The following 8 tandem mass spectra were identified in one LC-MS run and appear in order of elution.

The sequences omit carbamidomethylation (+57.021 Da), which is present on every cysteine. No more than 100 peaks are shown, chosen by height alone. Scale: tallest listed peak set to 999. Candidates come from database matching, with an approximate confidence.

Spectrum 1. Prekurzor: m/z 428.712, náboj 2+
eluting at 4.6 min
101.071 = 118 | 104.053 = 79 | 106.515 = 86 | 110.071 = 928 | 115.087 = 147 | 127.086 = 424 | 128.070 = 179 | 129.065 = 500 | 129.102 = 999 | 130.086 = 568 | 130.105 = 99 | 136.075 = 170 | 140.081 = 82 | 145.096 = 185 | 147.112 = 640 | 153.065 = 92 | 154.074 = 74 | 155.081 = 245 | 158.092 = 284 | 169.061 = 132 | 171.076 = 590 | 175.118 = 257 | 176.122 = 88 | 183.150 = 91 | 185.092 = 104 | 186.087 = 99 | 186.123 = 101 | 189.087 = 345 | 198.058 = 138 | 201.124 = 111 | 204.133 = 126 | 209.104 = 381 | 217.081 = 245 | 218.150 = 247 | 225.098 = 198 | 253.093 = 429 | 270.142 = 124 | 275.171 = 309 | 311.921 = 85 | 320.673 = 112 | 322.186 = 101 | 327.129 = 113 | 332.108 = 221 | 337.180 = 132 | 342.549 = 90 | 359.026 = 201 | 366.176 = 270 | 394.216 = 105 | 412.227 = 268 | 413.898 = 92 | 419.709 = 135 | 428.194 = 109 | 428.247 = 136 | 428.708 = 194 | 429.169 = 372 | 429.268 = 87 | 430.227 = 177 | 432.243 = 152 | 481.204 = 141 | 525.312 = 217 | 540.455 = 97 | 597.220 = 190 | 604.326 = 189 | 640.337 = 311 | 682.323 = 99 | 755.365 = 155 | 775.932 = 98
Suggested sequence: TDDIHAGK
Confidence in the match: confident
Next best: none found
Matched intensity: 45%
Cleavages seen: 7 of 7
Assigned peaks: Imm-H (110.071), y(1)-H2O+ (129.102), y(1)-NH3+ (130.086), y(1)-H2O+ 13C (130.105), y(1)+ (147.112), y(2)-H2O+ (186.123), a(2)+ (189.087), y(2)+ (204.133), b(2)+ (217.081), y(3)+ (275.171), y(6)++ (320.673), internal IHA (322.186), b(3)+ (332.108), internal DIH (366.176), y(4)-H2O+ (394.216), y(4)+ (412.227), precursor-H2O++ (419.709), precursor++ (428.708), internal DDIH (481.204), y(5)+ (525.312), y(6)+ (640.337), y(7)+ (755.365)

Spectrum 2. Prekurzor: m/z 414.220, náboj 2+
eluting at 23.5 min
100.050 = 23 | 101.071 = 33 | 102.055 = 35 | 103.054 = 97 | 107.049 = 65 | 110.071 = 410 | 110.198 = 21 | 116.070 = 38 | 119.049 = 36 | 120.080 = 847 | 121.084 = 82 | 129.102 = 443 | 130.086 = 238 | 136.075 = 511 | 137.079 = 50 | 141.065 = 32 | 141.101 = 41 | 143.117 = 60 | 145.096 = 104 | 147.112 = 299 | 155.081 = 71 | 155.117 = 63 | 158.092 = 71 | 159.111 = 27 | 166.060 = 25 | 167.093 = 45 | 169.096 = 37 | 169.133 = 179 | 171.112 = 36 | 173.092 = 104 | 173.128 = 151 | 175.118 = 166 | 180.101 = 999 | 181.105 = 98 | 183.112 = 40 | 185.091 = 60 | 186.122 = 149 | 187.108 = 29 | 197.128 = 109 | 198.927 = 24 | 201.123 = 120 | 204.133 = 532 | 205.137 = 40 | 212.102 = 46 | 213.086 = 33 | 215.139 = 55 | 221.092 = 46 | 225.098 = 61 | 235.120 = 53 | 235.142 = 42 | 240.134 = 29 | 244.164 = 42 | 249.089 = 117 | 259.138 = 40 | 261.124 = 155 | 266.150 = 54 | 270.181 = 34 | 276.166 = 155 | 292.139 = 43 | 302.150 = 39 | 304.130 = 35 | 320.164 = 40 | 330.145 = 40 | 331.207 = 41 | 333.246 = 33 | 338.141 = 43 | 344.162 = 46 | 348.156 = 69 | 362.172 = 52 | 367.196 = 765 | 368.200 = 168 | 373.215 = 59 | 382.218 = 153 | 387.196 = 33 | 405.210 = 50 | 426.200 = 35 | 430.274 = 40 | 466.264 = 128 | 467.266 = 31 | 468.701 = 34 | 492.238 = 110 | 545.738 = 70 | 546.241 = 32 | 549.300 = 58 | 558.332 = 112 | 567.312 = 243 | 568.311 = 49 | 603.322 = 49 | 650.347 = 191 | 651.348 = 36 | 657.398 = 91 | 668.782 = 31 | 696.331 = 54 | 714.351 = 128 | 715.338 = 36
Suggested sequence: LM[+15.9949]TVYGK
Confidence in the match: confident
Next best: none found
Matched intensity: 44%
Cleavages seen: 6 of 6
Assigned peaks: y(1)-H2O+ (129.102), y(1)-NH3+ (130.086), Imm-Y (136.075), Imm-Y 13C (137.079), y(1)+ (147.112), y(2)-H2O+ (186.122), y(2)-NH3+ (187.108), b(2)-CH4SO+ (197.128), y(2)+ (204.133), y(2)+ 13C (205.137), b(2)+ (261.124), internal M[+15.9949]TV-H2O (330.145), b(3)-H2O+ (344.162), internal M[+15.9949]TV (348.156), b(3)+ (362.172), y(3)+ (367.196), y(3)+ 13C (368.200), precursor-CH4SO++ (382.218), precursor-H2O++ (405.210), y(4)+ (466.264), y(4)+ 13C (467.266), y(5)-H2O+ (549.300), y(5)+ (567.312), y(5)+ 13C (568.311), y(6)-CH4SO+ (650.347), y(6)-CH4SO+ 13C (651.348), y(6)-H2O+ (696.331), y(6)+ (714.351)

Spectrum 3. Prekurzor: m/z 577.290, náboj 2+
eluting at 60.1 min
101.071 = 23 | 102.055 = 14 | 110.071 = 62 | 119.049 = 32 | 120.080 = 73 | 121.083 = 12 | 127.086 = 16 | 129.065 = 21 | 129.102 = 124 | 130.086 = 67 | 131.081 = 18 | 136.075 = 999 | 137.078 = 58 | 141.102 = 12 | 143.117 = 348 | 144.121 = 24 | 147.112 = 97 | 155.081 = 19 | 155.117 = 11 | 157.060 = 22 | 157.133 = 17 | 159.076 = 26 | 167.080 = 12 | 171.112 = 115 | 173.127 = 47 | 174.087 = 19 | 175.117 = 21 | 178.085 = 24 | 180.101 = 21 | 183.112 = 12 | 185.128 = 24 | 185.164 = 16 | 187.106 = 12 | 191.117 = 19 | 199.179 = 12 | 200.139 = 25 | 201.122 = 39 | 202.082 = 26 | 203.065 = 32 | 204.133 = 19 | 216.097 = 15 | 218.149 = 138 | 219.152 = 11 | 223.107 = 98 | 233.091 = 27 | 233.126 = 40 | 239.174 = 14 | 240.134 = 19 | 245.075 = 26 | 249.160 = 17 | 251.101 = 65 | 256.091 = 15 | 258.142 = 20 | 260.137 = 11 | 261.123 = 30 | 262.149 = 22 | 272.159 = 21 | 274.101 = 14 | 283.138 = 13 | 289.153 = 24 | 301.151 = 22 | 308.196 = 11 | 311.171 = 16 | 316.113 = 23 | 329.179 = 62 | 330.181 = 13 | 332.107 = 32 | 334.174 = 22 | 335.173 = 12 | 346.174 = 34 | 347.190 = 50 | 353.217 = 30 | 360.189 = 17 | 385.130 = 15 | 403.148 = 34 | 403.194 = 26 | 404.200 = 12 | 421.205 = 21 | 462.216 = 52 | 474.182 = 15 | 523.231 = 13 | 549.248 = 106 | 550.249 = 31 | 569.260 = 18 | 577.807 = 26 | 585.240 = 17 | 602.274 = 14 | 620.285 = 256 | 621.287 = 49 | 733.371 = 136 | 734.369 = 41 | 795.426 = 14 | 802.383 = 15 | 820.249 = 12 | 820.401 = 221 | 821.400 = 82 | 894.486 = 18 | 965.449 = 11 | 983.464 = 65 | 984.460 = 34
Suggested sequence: GLYSLASDEAK
Confidence in the match: confident
Next best: none found
Matched intensity: 77%
Cleavages seen: 9 of 10
Assigned peaks: Imm-E (102.055), y(1)-H2O+ (129.102), y(1)-NH3+ (130.086), internal AS-CO (131.081), Imm-Y (136.075), Imm-Y 13C (137.078), a(2)+ (143.117), a(2)+ 13C (144.121), y(1)+ (147.112), internal LA-CO (157.133), internal AS (159.076), b(2)+ (171.112), internal LA (185.128), y(2)-H2O+ (200.139), y(2)-NH3+ (201.122), internal SD (203.065), y(2)+ (218.149), y(2)+ 13C (219.152), internal YS-CO (223.107), internal YS-H2O (233.091), internal DE (245.075), internal YS (251.101), internal ASD-H2O (256.091), internal SLA (272.159), internal ASD (274.101), internal DEA (316.113), y(3)-H2O+ (329.179), y(3)-H2O+ 13C (330.181), internal SDE (332.107), b(3)+ (334.174), y(3)+ (347.190), b(4)-H2O+ (403.194), b(4)-H2O+ 13C (404.200), b(4)+ (421.205), y(4)+ (462.216), y(5)+ (549.248), y(5)+ 13C (550.249), y(6)-H2O+ (602.274), y(6)+ (620.285), y(6)+ 13C (621.287), y(7)+ (733.371), y(7)+ 13C (734.369), y(8)-H2O+ (802.383), y(8)+ (820.401), y(8)+ 13C (821.400), y(9)-H2O+ (965.449), y(9)+ (983.464), y(9)+ 13C (984.460)

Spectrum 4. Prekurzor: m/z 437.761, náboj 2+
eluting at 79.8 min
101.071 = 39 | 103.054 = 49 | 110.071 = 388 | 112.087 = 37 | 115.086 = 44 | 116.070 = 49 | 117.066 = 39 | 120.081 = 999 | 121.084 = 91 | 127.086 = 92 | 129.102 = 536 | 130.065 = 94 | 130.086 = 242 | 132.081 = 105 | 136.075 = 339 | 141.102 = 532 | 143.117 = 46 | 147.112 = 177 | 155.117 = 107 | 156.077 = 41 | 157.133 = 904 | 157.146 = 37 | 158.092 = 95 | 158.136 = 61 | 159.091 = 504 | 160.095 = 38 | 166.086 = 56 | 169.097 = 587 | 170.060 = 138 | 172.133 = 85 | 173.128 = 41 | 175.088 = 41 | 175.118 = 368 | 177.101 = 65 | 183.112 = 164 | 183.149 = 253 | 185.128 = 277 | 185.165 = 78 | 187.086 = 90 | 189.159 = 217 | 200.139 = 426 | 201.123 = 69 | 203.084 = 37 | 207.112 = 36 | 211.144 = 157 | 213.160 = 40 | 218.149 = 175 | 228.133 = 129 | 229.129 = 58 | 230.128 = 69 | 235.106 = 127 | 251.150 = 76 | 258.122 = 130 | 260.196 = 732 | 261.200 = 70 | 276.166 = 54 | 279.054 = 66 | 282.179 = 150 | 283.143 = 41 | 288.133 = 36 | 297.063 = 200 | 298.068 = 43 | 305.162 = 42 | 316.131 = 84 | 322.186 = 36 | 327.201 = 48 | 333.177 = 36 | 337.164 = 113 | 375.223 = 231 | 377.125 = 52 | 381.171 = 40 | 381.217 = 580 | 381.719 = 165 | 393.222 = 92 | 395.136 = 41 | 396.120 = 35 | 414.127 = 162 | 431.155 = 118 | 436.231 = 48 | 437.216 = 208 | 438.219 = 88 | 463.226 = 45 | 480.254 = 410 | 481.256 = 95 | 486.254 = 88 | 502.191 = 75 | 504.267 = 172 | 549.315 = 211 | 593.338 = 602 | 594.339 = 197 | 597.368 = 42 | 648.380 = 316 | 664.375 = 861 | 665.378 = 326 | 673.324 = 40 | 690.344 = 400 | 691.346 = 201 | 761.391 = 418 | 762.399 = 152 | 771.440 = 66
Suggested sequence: LPALSFAR
Confidence in the match: confident
Next best: none found
Matched intensity: 31%
Cleavages seen: 6 of 7
Assigned peaks: Imm-R-NH3 (112.087), Imm-F (120.081), Imm-F 13C (121.084), y(1)-NH3+ (158.092), y(1)+ (175.118), a(2)+ (183.149), b(2)+ (211.144), y(2)-NH3+ (229.129), b(3)+ (282.179), y(7)++ (381.217), y(7)++ 13C (381.719), y(3)+ (393.222), y(4)-NH3+ (463.226), y(4)+ (480.254), y(4)+ 13C (481.256), y(5)+ (593.338), y(5)+ 13C (594.339), y(6)+ (664.375), y(6)+ 13C (665.378)

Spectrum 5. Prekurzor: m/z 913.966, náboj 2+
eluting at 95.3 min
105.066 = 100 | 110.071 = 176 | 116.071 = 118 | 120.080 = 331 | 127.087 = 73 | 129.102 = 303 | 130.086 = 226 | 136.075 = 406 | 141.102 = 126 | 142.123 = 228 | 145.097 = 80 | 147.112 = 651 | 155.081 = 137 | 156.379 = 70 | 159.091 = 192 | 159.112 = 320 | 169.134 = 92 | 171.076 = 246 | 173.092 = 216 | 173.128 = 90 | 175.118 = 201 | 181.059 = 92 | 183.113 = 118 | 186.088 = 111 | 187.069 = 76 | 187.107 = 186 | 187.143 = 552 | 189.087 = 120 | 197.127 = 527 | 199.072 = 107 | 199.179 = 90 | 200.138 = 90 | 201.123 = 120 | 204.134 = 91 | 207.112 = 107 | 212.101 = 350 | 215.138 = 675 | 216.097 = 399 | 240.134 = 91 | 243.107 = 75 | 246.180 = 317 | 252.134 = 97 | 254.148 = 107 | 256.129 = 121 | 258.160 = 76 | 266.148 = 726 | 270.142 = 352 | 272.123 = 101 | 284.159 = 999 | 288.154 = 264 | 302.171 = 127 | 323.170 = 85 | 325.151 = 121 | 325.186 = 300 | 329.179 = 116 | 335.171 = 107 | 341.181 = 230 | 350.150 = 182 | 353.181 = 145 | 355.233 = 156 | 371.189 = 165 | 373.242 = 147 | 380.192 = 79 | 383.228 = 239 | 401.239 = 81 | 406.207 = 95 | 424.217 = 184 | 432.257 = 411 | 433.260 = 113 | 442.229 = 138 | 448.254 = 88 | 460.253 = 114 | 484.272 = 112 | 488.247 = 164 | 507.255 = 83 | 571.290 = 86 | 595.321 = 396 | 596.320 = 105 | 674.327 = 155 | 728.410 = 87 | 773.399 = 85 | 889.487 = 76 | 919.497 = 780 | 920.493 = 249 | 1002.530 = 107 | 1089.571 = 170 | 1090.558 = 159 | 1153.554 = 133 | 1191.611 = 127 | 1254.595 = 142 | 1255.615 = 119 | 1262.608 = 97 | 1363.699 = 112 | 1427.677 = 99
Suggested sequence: ITSVTATSM[+15.9949]PNIYWVK
Confidence in the match: confident
Next best: none found
Matched intensity: 51%
Cleavages seen: 10 of 15
Assigned peaks: y(1)-H2O+ (129.102), y(1)-NH3+ (130.086), Imm-Y (136.075), y(1)+ (147.112), Imm-W (159.091), a(2)+ (187.143), b(2)-H2O+ (197.127), b(2)+ (215.138), y(2)+ (246.180), internal TSV-H2O (270.142), b(3)-H2O+ (284.159), internal TSV (288.154), b(3)+ (302.171), internal PNI (325.186), a(4)+ (373.242), b(4)-H2O+ (383.228), b(4)+ (401.239), y(3)+ (432.257), y(3)+ 13C (433.260), b(5)-H2O+ (484.272), internal PNIY (488.247), y(4)+ (595.321), y(4)+ 13C (596.320), internal PNIYW (674.327), y(7)+ (919.497), y(7)+ 13C (920.493), y(8)-CH4SO+ (1002.530), y(9)-CH4SO+ (1089.571), y(9)+ (1153.554), y(10)+ (1254.595)

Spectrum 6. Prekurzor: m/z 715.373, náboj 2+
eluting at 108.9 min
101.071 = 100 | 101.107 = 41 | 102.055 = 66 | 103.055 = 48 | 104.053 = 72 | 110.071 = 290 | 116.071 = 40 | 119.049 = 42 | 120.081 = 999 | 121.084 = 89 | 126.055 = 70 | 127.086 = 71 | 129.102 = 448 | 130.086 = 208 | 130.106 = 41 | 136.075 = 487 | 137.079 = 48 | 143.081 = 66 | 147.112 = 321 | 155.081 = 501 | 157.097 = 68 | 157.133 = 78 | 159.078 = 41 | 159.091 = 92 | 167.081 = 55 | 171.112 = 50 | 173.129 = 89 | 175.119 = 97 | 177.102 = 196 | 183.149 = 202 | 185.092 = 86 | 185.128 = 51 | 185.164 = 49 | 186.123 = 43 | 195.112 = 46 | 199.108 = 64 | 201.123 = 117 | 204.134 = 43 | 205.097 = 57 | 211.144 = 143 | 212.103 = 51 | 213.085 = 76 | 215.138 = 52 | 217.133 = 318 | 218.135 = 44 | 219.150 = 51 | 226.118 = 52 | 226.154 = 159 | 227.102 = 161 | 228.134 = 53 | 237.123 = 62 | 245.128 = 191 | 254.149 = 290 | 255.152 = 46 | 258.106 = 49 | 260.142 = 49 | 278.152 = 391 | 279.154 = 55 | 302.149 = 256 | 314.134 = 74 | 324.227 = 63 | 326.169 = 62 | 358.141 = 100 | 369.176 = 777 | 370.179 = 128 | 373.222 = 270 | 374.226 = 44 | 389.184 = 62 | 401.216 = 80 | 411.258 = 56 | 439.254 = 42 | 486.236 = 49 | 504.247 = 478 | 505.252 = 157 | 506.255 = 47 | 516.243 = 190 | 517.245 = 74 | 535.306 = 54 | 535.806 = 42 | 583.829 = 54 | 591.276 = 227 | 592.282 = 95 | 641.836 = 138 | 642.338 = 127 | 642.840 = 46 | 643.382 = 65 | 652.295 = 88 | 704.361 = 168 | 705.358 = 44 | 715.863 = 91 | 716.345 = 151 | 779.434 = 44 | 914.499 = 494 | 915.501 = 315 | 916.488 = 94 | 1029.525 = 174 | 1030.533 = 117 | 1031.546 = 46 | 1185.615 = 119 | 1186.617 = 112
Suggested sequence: FPGVDPILSPEMK
Confidence in the match: confident
Next best: none found
Matched intensity: 64%
Cleavages seen: 10 of 12
Assigned peaks: Imm-K (101.107), Imm-E (102.055), Imm-M (104.053), Imm-F (120.081), Imm-F 13C (121.084), y(1)-H2O+ (129.102), y(1)-NH3+ (130.086), y(1)-H2O+ 13C (130.106), y(1)+ (147.112), a(2)+ (217.133), a(2)+ 13C (218.135), b(2)+ (245.128), internal PGV (254.149), internal PGV 13C (255.152), y(2)-H2O+ (260.142), y(2)+ (278.152), y(2)+ 13C (279.154), b(3)+ (302.149), internal SPE (314.134), internal PIL (324.227), internal DPI (326.169), internal PEM (358.141), internal PGVD (369.176), internal PGVD 13C (370.179), a(4)+ (373.222), a(4)+ 13C (374.226), y(3)-H2O+ (389.184), b(4)+ (401.216), internal PILS (411.258), internal DPIL (439.254), y(4)-H2O+ (486.236), y(4)+ (504.247), y(4)+ 13C (505.252), y(4)+ 13C2 (506.255), b(5)+ (516.243), b(5)+ 13C (517.245), y(5)+ (591.276), y(5)+ 13C (592.282), y(12)++ (641.836), y(12)++ 13C (642.338), y(12)++ 13C2 (642.840), y(6)+ (704.361), y(6)+ 13C (705.358), y(8)+ (914.499), y(8)+ 13C (915.501), y(9)+ (1029.525), y(9)+ 13C (1030.533), y(11)+ (1185.615), y(11)+ 13C (1186.617)

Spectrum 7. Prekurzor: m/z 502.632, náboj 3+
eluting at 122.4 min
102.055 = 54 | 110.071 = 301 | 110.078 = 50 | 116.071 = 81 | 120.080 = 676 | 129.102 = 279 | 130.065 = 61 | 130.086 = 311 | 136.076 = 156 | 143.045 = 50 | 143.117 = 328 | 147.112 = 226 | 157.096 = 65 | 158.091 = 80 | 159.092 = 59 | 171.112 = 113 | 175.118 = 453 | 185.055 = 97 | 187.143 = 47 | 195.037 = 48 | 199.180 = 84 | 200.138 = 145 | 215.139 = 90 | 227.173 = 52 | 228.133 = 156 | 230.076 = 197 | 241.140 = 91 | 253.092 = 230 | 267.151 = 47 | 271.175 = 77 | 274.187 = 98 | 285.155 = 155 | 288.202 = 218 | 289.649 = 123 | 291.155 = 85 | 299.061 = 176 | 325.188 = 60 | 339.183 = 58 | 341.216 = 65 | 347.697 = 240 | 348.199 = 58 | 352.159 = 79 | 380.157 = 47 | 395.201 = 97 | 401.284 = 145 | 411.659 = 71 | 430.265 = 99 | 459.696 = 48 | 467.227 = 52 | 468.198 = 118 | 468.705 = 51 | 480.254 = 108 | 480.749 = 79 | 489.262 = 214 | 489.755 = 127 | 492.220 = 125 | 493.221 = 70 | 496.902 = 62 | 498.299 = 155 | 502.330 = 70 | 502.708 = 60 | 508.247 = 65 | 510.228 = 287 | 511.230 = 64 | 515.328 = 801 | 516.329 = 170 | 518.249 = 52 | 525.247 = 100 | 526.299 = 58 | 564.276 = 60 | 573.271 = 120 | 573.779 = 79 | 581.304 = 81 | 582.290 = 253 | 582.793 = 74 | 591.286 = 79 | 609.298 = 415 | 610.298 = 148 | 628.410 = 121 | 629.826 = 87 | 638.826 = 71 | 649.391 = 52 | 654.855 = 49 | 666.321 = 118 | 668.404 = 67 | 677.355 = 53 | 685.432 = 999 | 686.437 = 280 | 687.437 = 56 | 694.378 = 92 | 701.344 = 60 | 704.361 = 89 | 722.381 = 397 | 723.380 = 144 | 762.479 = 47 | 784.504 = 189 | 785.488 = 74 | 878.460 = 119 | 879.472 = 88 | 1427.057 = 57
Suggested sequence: TGVHDVLVGINLLR
Confidence in the match: confident
Next best: none found
Matched intensity: 46%
Cleavages seen: 10 of 13
Assigned peaks: Imm-H (110.071), y(1)-NH3+ (158.091), y(1)+ (175.118), y(2)-NH3+ (271.175), internal GIN (285.155), y(2)+ (288.202), internal INL (341.216), internal VHD (352.159), b(4)+ (395.201), y(3)+ (401.284), b(5)-H2O+ (492.220), b(5)-H2O+ 13C (493.221), y(4)-NH3+ (498.299), b(5)+ (510.228), b(5)+ 13C (511.230), y(4)+ (515.328), y(4)+ 13C (516.329), a(6)+ (581.304), b(6)-H2O+ (591.286), b(6)+ (609.298), b(6)+ 13C (610.298), y(5)+ (628.410), y(6)-NH3+ (668.404), y(6)+ (685.432), y(6)+ 13C (686.437), y(6)+ 13C2 (687.437), b(7)-H2O+ (704.361), b(7)+ (722.381), b(7)+ 13C (723.380), y(7)+ (784.504), b(9)+ (878.460)

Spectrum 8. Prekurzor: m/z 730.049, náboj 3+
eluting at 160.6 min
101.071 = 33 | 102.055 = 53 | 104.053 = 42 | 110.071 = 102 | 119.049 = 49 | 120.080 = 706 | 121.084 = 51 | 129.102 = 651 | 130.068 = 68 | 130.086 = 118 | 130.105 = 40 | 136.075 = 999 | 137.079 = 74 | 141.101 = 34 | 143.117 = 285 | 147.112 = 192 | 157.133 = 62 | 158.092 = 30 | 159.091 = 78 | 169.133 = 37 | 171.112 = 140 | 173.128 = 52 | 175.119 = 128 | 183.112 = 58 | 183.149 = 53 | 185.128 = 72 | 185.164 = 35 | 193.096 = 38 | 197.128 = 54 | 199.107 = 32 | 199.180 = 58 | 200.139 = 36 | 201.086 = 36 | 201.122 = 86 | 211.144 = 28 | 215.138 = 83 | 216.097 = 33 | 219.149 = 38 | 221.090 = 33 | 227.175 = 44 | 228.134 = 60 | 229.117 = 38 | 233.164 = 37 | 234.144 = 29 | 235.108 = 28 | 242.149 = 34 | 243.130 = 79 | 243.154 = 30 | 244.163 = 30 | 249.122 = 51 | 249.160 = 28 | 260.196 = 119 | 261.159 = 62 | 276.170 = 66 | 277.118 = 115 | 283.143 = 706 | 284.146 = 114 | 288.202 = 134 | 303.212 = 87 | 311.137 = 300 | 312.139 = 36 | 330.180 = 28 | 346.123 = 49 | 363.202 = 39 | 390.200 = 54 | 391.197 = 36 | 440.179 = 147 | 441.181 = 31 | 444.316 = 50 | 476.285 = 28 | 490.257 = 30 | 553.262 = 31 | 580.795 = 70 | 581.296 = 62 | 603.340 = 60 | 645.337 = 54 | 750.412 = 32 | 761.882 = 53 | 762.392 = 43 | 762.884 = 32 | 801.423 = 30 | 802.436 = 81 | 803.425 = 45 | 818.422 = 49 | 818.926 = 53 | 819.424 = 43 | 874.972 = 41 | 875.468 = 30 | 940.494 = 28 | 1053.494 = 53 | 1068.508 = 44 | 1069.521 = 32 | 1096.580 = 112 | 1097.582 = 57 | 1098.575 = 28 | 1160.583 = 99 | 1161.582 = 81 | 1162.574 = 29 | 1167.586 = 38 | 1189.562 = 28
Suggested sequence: YFELLSFKPM[+15.9949]DEVEALLK
Confidence in the match: confident
Next best: none found
Matched intensity: 68%
Cleavages seen: 8 of 17
Assigned peaks: Imm-E (102.055), Imm-M (104.053), Imm-F (120.080), Imm-F 13C (121.084), y(1)-H2O+ (129.102), y(1)-NH3+ (130.086), y(1)-H2O+ 13C (130.105), Imm-Y (136.075), Imm-Y 13C (137.079), y(1)+ (147.112), internal AL-CO (157.133), internal LS-CO (173.128), internal LS-H2O (183.112), internal AL (185.128), internal LL-CO (199.180), internal EA (201.086), internal LS (201.122), internal LL (227.175), internal EV (229.117), internal SF (235.108), internal FE-CO (249.122), y(2)+ (260.196), internal FK (276.170), internal FE (277.118), a(2)+ (283.143), a(2)+ 13C (284.146), b(2)+ (311.137), b(2)+ 13C (312.139), internal SFK (363.202), internal FEL (390.200), b(3)+ (440.179), b(3)+ 13C (441.181), y(4)+ (444.316), internal LSFK (476.285), b(4)+ (553.262), y(10)++ (580.795), y(10)++ 13C (581.296), y(13)++ (761.882), y(14)++ (818.422), y(14)++ 13C (818.926), y(14)++ 13C2 (819.424), y(15)++ (874.972), y(15)++ 13C (875.468), y(10)-CH4SO+ (1096.580), y(10)-CH4SO+ 13C (1097.582), y(10)+ (1160.583), y(10)+ 13C (1161.582)

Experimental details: Enzymatic digestion was performed using trypsin. Instrument used: Q Exactive. Fragmentation used: HCD.